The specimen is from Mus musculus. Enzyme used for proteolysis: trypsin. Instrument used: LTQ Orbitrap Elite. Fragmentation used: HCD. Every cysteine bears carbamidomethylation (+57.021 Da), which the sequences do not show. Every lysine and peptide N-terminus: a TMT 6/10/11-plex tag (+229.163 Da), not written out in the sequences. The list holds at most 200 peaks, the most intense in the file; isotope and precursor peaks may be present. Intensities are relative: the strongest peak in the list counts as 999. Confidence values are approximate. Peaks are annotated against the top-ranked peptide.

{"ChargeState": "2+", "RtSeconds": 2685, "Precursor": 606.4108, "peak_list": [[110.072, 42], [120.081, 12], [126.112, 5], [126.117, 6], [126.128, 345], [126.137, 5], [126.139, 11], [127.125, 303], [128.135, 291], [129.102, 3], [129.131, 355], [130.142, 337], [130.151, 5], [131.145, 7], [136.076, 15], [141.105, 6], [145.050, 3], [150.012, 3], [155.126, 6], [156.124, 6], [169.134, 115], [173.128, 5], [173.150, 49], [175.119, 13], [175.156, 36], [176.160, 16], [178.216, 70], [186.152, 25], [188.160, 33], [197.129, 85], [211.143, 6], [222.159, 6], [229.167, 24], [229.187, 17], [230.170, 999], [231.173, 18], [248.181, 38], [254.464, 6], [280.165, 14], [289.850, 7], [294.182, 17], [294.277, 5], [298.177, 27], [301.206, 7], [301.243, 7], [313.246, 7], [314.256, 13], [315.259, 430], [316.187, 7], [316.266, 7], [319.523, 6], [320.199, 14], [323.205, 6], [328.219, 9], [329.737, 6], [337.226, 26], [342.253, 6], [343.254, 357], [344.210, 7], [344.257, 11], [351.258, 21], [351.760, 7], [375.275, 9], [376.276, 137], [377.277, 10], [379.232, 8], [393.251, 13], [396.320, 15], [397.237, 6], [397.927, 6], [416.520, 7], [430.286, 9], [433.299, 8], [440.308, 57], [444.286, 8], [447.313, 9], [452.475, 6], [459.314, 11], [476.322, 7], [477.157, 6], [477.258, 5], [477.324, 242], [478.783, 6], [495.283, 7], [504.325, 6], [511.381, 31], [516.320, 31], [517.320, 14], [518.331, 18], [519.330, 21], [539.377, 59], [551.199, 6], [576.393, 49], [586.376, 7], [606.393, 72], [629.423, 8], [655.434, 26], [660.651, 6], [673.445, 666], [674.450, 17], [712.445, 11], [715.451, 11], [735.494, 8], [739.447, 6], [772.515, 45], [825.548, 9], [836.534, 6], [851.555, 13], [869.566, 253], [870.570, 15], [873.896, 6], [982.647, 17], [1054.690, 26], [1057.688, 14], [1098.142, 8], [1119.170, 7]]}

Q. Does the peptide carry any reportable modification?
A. Negative.

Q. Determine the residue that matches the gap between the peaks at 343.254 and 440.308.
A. The difference is 97.054, which corresponds to proline (P), residue mass 97.053.

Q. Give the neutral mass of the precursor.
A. The value is 1210.807 Da, the product of (m/z − 1.00728) and 2.

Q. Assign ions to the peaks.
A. 376.28 = y1; 477.32 = y2; 576.39 = y3; 673.45 = y4; 337.23 = y4 2+; 772.52 = y5; 869.57 = y6; 343.25 = b1; 440.31 = b2; 539.38 = b3; 735.49 = b5; 459.31 = y2-H2O; 655.43 = y4-H2O; 328.22 = y4-H2O 2+; 851.56 = y6-H2O; 315.26 = a1; 511.38 = a3; 169.13 = int PV-CO; 197.13 = int PV; 280.17 = int PVT-H2O; 294.18 = int PVP; 298.18 = int PVT; 393.25 = int PVPV; 230.17 = cleaved tag; 126.12 = tag reporter; 126.13 = tag reporter; 126.14 = tag reporter; 127.13 = tag reporter; 128.14 = tag reporter; 129.13 = tag reporter; 130.14 = tag reporter; 131.15 = tag reporter; 231.17 = cleaved tag M+1; 316.27 = a1 M+1; 344.26 = b1 M+1; 377.28 = y1 M+1; 674.45 = y4 M+1; 870.57 = y6 M+1

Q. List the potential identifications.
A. IPVPVTK
ID confidence: very strong, 99%
Close rivals: none found

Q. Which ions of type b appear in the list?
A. b1, b2, b3 and b5.

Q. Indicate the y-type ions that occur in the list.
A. y1, y2, y3, y4, y5 and y6.

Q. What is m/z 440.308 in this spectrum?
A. You are looking at b2 at m/z 440.308, which corresponds to the first 2 residues (IP), charge 1+.